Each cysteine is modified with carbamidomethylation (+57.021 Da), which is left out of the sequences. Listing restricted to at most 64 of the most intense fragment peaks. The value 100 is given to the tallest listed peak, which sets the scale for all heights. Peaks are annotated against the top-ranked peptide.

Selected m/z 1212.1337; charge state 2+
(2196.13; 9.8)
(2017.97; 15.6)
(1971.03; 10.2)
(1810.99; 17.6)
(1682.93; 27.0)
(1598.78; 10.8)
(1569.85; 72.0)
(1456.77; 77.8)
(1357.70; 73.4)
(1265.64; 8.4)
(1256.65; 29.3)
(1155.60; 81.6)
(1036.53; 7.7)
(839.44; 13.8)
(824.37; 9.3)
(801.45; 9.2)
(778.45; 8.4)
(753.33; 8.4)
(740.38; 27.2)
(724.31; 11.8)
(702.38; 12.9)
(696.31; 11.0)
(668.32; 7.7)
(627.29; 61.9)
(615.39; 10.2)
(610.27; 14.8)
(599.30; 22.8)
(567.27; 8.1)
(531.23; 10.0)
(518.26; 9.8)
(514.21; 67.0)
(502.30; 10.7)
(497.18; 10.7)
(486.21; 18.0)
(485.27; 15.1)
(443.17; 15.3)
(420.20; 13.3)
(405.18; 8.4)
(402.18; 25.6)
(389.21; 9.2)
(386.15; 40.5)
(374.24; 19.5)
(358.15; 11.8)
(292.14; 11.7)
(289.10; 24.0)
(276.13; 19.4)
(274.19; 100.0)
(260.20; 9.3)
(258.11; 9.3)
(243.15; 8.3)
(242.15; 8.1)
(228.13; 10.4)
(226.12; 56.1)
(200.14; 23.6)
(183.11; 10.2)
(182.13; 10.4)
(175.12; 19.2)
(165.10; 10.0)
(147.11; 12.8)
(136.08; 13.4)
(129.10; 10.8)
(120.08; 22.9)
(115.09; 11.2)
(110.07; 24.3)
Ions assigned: 175.12 [y(1) +R], 274.19 [y(2) +V], 389.21 [y(3) +D], 518.26 [y(4) +E], 702.38 [y(6) +AI], 801.45 [y(7) +V], 1155.60 [y(10) +PQE], 1256.65 [y(11) +T], 1357.70 [y(12) +T], 1456.77 [y(13) +V], 1569.85 [y(14) +I], 1682.93 [y(15) +I], 1810.99 [y(17) +GA], 1971.03 [y(18) +C], 2196.13 [y(20) +PQ], 228.13 [b(2) +QV], 724.31 [b(7)-NH3], 200.14 [a(2)], 226.12 [PQ internal], 242.15 [GAI internal], 258.11 [QE internal], 289.10 [QC internal], 386.15 [PQC internal], 443.17 [PQCG internal], 514.21 [PQCGA internal], 627.29 [PQCGAI internal]
Proposed sequence: QVPQCGAIIVTTPQEVAIEDVR
Assignment confidence: 0.50
Next best: QVPQCGAILVTTPQEVAIEDVR (0.50)
Leucine and isoleucine cannot be told apart here.
Neutral mass: 2422.253 Da

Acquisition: The study's record names Spodoptera frugiperda and Trichoplusia ni. Experimental condition: strain: Sf21; material: cells; extract: tryptic peptides, high pH reversed-phase prefractionated; method: MaxQuant Andromeda peak list, HCD FTMS. Digestion: trypsin. These are deconvoluted peaks, so an ion of higher charge, the precursor included, can appear at its 1+ m/z.